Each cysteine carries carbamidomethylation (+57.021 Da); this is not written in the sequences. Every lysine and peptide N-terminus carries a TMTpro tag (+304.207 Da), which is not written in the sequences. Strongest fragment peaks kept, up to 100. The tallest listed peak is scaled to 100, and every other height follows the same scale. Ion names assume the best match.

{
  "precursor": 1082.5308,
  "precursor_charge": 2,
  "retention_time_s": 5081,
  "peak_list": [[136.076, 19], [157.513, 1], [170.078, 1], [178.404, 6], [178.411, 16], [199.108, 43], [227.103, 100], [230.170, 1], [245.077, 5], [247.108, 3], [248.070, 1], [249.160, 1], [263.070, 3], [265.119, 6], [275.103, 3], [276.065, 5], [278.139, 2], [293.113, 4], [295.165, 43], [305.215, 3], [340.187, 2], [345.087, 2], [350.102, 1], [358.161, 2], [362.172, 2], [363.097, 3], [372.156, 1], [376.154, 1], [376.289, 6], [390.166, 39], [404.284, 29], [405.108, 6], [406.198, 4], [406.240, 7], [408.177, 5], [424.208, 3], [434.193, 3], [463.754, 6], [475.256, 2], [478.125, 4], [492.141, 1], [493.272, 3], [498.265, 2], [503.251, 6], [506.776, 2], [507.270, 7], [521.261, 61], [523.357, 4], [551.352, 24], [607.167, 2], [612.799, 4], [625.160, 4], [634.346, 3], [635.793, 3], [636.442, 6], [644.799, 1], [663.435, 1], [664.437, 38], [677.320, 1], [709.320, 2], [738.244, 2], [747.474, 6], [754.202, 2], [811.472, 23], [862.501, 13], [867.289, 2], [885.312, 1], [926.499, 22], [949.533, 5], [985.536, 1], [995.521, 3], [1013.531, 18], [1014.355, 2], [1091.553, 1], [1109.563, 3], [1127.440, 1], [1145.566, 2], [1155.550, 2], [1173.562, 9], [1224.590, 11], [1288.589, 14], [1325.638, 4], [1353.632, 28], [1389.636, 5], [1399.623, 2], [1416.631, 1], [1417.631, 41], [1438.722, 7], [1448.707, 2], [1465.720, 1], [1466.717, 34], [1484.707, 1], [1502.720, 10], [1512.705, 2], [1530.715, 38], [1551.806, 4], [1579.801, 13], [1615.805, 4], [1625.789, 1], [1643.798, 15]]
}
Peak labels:
227.103,int PE
521.261,y4
295.165,y2
199.108,int PE-28
1417.631,b9
390.166,int PEY
664.437,b3
1530.715,b10
1466.717,b10-64
404.284,b1
1353.632,b9-64
551.352,b2
811.472,b4
926.499,b5
136.076,imm. Y
1013.531,b6
1643.798,b11
1288.589,b8
1579.801,b11-64
862.501,b5-64
1224.590,b8-64
1502.720,a10
1173.562,b7
405.108,int CDE
636.442,a3
376.289,a1
747.474,b4-64
265.119,int EY-28
503.251,y4-18
1389.636,a9
276.065,int CD
245.077,int DE
949.533,b6-64
1615.805,a11
523.357,a2
293.113,int EY
406.198,y3-18
478.125,int DSCD
424.208,y3
363.097,int DSC
263.070,int M[+15.9949]D
995.521,b6-18
1109.563,b7-64
305.215,cleaved tag
634.346,y5
275.103,int EY-18
1512.705,b10-18
1155.550,b7-18
1145.566,a7
345.087,int DSC-18
1399.623,b9-18
340.187,int IPE
358.161,int DEL
492.141,int SCDE
350.102,int M[+15.9949]DS
376.154,int IM[+15.9949]D
985.536,a6
1625.789,b11-18
248.070,int SC
372.156,int PEY-18
Call: VFIM[+15.9949]DSCDELIPEYL [99%]
Modifications: oxidation on M4 | Molecular formula: C91[13C]7H151N17[15N]2O31S2 | Share of listed intensity explained: 87% | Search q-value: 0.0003 | Precursor neutral mass: 2163.047 Da | Specificity: one end was not made by the enzyme

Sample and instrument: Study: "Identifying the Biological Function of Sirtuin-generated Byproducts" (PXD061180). Organism of origin: Homo sapiens. The enzyme used for digestion was trypsin. Measured on Orbitrap Fusion Lumos (HCD).